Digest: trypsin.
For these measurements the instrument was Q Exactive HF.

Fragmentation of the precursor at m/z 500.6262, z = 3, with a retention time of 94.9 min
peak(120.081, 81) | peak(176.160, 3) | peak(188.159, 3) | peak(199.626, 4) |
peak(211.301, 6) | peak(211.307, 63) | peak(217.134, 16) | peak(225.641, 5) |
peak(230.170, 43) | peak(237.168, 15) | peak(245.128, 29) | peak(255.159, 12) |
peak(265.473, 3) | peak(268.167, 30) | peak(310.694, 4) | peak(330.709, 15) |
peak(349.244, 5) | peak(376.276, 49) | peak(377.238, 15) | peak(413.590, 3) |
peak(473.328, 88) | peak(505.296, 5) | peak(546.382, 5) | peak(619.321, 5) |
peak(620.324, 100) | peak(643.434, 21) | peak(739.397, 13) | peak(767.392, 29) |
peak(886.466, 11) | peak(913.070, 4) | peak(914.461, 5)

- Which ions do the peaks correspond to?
  376.276 is y1 +K[TMT6plex]; 473.328 is y2 +P; 237.168 is y2^2; 377.238 is b1 +[TMT6plex]-F; 505.296 is b2 +Q; 620.324 is b3 +D; 767.392 is b4 +F; 914.461 is b5 +F; 349.244 is a1; 739.397 is a4; 886.466 is a5; 120.081 is F immonium; 230.170 is whole tag

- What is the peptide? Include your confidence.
  1. [TMT6plex]-FQDFFIPK[TMT6plex] | 99%

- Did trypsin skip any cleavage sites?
  It has none.

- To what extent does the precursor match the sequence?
  Theoretical m/z = 500.6269, thus error = -1.5 ppm.

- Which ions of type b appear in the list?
  b1, b2, b3, b4 and b5.